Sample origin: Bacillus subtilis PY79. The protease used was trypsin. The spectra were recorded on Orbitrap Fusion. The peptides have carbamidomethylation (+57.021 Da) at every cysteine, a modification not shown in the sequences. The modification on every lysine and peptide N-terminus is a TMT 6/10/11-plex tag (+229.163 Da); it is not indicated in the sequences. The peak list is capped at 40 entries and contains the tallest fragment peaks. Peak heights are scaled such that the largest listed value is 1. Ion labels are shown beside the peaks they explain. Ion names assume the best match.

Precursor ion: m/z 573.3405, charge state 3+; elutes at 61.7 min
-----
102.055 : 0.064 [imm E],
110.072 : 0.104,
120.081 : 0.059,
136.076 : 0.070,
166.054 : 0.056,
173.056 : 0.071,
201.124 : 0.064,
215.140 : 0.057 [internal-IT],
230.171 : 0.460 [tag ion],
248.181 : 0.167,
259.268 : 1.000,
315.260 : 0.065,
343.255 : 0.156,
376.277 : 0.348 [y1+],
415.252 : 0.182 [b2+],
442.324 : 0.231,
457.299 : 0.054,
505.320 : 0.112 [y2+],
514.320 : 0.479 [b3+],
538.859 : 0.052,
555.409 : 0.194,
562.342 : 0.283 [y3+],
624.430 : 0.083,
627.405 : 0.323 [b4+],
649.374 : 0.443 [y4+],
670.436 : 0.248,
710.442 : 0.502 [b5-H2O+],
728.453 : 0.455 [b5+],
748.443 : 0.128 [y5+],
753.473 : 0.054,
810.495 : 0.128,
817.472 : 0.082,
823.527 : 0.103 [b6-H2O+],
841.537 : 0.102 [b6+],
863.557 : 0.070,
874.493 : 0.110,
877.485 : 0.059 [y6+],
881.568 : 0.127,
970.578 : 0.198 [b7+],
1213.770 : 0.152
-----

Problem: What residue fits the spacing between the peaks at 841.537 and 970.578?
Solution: They sit 129.041 apart, and that matches glutamate (E) (residue mass 129.043).

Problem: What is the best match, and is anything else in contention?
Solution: NAVITLEVSGEK (99%)

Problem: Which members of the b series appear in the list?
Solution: b2, b3, b4, b5, b6 and b7.

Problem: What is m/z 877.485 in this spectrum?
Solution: Peak m/z 877.485 -> y6+: the last 6 residues (EVSGEK), charge 1+.

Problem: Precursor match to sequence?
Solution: The calculated value is m/z 573.3415, and the resulting error is -1.8 ppm.